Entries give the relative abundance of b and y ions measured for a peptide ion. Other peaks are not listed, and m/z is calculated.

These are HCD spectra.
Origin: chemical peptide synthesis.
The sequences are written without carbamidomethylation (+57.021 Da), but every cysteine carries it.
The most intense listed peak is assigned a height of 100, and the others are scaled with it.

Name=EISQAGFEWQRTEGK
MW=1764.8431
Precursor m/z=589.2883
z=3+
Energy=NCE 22
- 204.1343 (3) = y2
- 243.1339 (9) = b2
- 452.7354 (5) = y7++
- 517.2567 (7) = y8++
- 590.7909 (7) = y9++
- 619.3016 (86) = y10++
- 654.8202 (89) = y11++
- 718.8495 (17) = y12++
- 762.3655 (100) = y13++
- 818.9075 (1) = y14++

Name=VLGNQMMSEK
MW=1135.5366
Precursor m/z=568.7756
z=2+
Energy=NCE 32
- 147.1128 (12) = y1
- 213.1598 (19) = b2
- 270.1812 (2) = b3
- 276.1554 (3) = y2
- 363.1874 (14) = y3
- 434.1886 (2) = y7++
- 494.2279 (13) = y4
- 519.2413 (6) = y9++
- 625.2684 (13) = y5
- 753.3270 (11) = y6
- 867.3699 (9) = y7
- 924.3914 (100) = y8
- 1037.4755 (16) = y9

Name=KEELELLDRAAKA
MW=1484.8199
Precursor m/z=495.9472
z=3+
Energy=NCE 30
- 218.1499 (28) = y2
- 258.1448 (9) = b2
- 258.6663 (16) = y5++
- 289.1870 (5) = y3
- 315.1607 (4) = b5++
- 360.2242 (4) = y4
- 372.7218 (11) = y7++
- 387.1874 (7) = b3
- 429.2638 (30) = y8++
- 493.7851 (16) = y9++
- 500.2715 (18) = b4
- 516.3253 (11) = y5
- 550.3271 (28) = y10++
- 563.8088 (9) = b9++
- 599.3273 (18) = b10++
- 614.8484 (61) = y11++
- 629.3141 (46) = b5
- 631.3522 (42) = y6
- 634.8459 (68) = b11++
- 679.3698 (100) = y12++
- 698.8934 (26) = b12++
- 742.3981 (30) = b6
- 744.4363 (40) = y7
- 857.5203 (21) = y8
- 970.5092 (4) = b8
- 986.5629 (14) = y9
- 1099.6470 (7) = y10
- 1268.6844 (4) = b11

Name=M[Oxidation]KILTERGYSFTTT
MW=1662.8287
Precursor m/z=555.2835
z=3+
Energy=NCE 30
- 120.0655 (100) = y1
- 221.1132 (61) = y2
- 276.1376 (33) = b2
- 322.1609 (2) = y3
- 389.2217 (37) = b3
- 444.7522 (2) = b7++
- 473.2629 (3) = b8++
- 502.3058 (7) = b4
- 554.7946 (26) = b9++
- 598.3106 (68) = b10++
- 671.8448 (50) = b11++
- 722.3687 (46) = b12++
- 732.3961 (6) = b6
- 758.9039 (3) = y13++
- 772.8925 (14) = b13++
- 1195.6140 (4) = b10
- 1342.6824 (3) = b11

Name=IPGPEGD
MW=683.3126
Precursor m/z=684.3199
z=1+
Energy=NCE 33
- 211.1441 (8) = b2
- 268.1656 (1) = b3
- 365.2183 (1) = b4
- 417.1616 (21) = y4
- 474.1831 (24) = y5
- 494.2609 (6) = b5
- 551.2824 (3) = b6
- 571.2358 (100) = y6

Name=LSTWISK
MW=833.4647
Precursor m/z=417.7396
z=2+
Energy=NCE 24
- 147.1128 (7) = y1
- 201.1234 (27) = b2
- 234.1448 (19) = y2
- 317.6816 (5) = y5++
- 347.2289 (17) = y3
- 488.2504 (6) = b4
- 533.3082 (17) = y4
- 601.3344 (1) = b5
- 634.3559 (72) = y5
- 721.3879 (100) = y6

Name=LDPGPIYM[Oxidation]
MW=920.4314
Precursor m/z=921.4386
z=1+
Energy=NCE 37
- 166.0532 (35) = y1
- 229.1183 (2) = b2
- 326.1711 (7) = b3
- 329.1166 (100) = y2
- 383.1925 (9) = b4
- 442.2006 (4) = y3
- 480.2453 (10) = b5
- 539.2534 (29) = y4
- 593.3293 (3) = b6
- 596.2748 (8) = y5
- 693.3276 (16) = y6

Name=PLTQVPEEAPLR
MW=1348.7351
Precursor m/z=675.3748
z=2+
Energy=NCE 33
- 175.1190 (8) = y1
- 211.1441 (31) = b2
- 312.1918 (12) = b3
- 385.2558 (3) = y3
- 406.2191 (4) = y7++
- 440.2504 (25) = b4
- 456.2929 (8) = y4
- 539.3188 (14) = b5
- 585.3355 (5) = y5
- 714.3781 (2) = y6
- 811.4308 (100) = y7
- 910.4993 (15) = y8
- 1038.5579 (9) = y9
- 1139.6055 (23) = y10
- 1252.6896 (4) = y11